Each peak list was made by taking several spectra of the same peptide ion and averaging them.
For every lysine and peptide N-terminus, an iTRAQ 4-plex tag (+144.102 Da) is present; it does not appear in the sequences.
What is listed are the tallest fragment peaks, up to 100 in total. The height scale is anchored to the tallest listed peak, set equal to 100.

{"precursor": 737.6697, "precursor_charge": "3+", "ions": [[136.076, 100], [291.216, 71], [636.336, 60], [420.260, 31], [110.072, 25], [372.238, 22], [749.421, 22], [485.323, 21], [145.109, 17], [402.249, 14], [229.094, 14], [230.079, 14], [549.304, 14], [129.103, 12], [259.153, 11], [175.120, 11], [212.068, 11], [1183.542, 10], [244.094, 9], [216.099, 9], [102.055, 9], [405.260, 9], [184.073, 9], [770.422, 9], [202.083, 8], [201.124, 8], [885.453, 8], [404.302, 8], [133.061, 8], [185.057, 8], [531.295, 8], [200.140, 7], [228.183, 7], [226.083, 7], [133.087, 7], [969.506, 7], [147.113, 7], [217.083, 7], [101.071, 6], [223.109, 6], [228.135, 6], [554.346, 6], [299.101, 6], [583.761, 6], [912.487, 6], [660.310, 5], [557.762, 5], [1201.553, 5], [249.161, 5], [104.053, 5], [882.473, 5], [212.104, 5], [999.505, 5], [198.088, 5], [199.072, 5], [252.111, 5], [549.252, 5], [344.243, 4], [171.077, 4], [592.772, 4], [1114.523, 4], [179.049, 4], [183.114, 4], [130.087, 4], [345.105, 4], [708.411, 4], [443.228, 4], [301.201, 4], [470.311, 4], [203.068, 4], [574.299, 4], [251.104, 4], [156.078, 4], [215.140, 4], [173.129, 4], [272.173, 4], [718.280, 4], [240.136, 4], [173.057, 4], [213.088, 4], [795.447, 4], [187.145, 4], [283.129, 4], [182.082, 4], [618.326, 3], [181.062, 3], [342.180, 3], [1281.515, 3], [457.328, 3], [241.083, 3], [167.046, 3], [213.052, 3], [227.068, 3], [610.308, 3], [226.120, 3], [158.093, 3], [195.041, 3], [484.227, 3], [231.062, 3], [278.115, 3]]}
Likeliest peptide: NIIS[Phospho]TDDNDSYLSEEK [0.80]; or NIIST[Phospho]DDNDSYLSEEK [0.20]
Assignments (first sequence): imm E at 102.055 | imm Y at 136.076 | whole tag at 145.109 | int LS-CO at 173.129 | int LS-H2O at 183.114 | int DS-H2O at 185.057 | int TD-H2O at 199.072 | int LS at 201.124 | int DN-CO at 202.083 | int DS at 203.068 | int TD at 217.083 | int SY-CO at 223.109 | int DN at 230.079 | int DD at 231.062 | int SY at 251.104 | b1 at 259.153 | y1 at 291.216 | a2 at 344.243 | int DDN at 345.105 | b2 at 372.238 | y2-H2O at 402.249 | y2 at 420.260 | a3 at 457.328 | b3 at 485.323 | y3-H2O at 531.295 | y3 at 549.304 | b4-H3PO4 at 554.346 | y4-H2O at 618.326 | y4 at 636.336 | y5 at 749.421 | b6-H3PO4 at 770.422 | b7-H3PO4 at 885.453 | y6 at 912.487 | b10-H3PO4 at 1201.553 | b10-H2O at 1281.515

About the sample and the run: The sample was taken from Plasmodium falciparum. The spectra were recorded with HCD fragmentation.